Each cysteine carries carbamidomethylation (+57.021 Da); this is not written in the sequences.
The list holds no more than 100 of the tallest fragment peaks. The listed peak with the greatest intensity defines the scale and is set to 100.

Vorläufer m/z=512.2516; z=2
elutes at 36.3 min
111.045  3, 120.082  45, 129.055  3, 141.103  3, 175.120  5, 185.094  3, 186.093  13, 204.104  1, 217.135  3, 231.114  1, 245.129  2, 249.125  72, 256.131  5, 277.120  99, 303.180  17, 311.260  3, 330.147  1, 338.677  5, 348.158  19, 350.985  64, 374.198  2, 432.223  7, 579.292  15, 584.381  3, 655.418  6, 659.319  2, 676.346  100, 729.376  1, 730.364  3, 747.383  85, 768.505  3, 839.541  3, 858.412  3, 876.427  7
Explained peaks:
- 175.120: y1
- 303.180: y2
- 432.223: y3
- 579.292: y4
- 676.346: y5
- 338.677: y5^2
- 747.383: y6
- 374.198: y6^2
- 876.427: y7
- 277.120: b2
- 348.158: b3
- 659.319: y5-NH3
- 729.376: y6-H2O
- 858.412: y7-H2O
- 330.147: b3-H2O
- 249.125: a2
- 217.135: internal PF-CO
- 245.129: internal PF
- 120.082: immonium F
Sequence: FEAPFEQR
Est. probability: 99%
Mods: none; Elemental formula: C47H66N12O14; Precursor mass error: +6.3 ppm; Protein match: Homeobox protein Hox-C10 (HOXC10, Q9NYD6); Location: 170-177; Observed mass: 1022.489 Da; Residues whose order the peaks leave open: none

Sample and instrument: The sample was prepared from Homo sapiens. Note that fragmentation was by HCD.